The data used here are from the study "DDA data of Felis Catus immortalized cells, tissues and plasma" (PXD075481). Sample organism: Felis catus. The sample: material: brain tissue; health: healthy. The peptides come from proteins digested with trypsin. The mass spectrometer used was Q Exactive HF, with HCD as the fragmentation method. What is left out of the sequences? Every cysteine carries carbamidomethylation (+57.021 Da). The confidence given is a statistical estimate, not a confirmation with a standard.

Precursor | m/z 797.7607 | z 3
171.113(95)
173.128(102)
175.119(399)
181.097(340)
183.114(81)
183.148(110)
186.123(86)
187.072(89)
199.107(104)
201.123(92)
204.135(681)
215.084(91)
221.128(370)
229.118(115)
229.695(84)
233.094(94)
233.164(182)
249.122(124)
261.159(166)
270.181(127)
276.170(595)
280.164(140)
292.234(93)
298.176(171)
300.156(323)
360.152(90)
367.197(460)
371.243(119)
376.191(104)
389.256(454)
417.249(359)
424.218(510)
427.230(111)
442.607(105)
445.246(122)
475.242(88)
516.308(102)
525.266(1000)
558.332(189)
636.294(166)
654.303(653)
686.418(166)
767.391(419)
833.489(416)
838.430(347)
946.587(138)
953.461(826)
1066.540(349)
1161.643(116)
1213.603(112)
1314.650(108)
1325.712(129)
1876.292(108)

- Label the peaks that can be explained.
  204.135: y(2), 367.197: y(3), 424.218: y(4), 525.266: y(5), 654.303: y(6), 767.391: y(7), 838.430: y(8), 953.461: y(9), 1066.540: y(10), 1213.603: y(11), 1314.650: y(12), 276.170: b(2), 389.256: b(3), 686.418: b(6), 833.489: b(7), 417.249: b(7)(2+), 946.587: b(8), 1325.712: b(11), 636.294: y(6)-18, 371.243: b(3)-18, 186.123: b(3)-18(2+), 1161.643: b(10)-17, 171.113: int(PT-28), 173.128: int(TV-28), 181.097: int(PT-18), 183.114: int(TV-18), 187.072: int(DA), 199.107: int(PT), 201.123: int(TV), 215.084: int(MT-18), 221.128: int(TF-28), 229.118: int(LD), 233.094: int(MT), 233.164: int(FL-28), 249.122: int(TF), 261.159: int(FL), 280.164: int(PTV-18), 298.176: int(PTV), 300.156: int(LDA), 445.246: int(PTVF), 558.332: int(PTVFL)

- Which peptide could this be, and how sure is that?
  FKIPTVFLMTFLDALETGYGK
Estimated confidence: 99%
Next best: n/a

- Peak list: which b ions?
  b2, b3, b6, b7, b8 and b11.

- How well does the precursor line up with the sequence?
  The theoretical value, m/z 797.7605, yields a relative error of +0.3 ppm.

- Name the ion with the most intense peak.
  m/z 525.266 is y(5): the last 5 residues (TGYGK), charge 1+.